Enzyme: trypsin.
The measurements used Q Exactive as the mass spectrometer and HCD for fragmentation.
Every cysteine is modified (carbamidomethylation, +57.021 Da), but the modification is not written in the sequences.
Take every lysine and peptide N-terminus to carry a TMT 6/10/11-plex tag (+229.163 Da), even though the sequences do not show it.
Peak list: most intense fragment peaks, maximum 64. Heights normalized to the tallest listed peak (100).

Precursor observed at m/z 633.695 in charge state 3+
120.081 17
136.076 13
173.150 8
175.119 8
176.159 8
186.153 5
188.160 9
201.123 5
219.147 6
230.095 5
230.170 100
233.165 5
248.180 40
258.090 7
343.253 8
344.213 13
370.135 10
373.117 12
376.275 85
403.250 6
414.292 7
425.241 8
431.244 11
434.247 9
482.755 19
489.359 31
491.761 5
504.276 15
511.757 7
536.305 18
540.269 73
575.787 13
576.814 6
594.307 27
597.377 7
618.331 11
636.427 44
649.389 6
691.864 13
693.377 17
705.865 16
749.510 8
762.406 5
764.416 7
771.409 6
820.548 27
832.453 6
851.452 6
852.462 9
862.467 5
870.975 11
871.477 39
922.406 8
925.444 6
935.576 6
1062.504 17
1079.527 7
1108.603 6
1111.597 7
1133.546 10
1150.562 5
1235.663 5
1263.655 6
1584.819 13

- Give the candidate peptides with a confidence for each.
  NSYVRDDAIFIK
Assignment confidence: 0.99

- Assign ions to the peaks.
  230.170 = whole tag; 376.275 = y1; 540.269 = b7++; 636.427 = y3; 489.359 = y2; 820.548 = y5; 594.307 = b3; 482.755 = b6++; 693.377 = b4; 120.081 = F immonium; 1062.504 = b7-NH3; 705.865 = b10++; 136.076 = Y immonium; 575.787 = b8++; 344.213 = b1; 431.244 = b2; 1133.546 = b8-NH3; 749.510 = y4; 425.241 = b5++; 1079.527 = b7; 1263.655 = b9; 935.576 = y6; 832.453 = b5-NH3; 403.250 = a2; 762.406 = b11++; 1235.663 = a9; 1150.562 = b8

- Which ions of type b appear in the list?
  b1, b2, b3, b4, b5, b6, b7, b8, b9, b10 and b11.

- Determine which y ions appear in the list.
  y1, y2, y3, y4, y5 and y6.

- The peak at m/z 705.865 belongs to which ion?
  m/z 705.865 is identified as b10++, representing the first 10 residues (NSYVRDDAIF), charge 2+.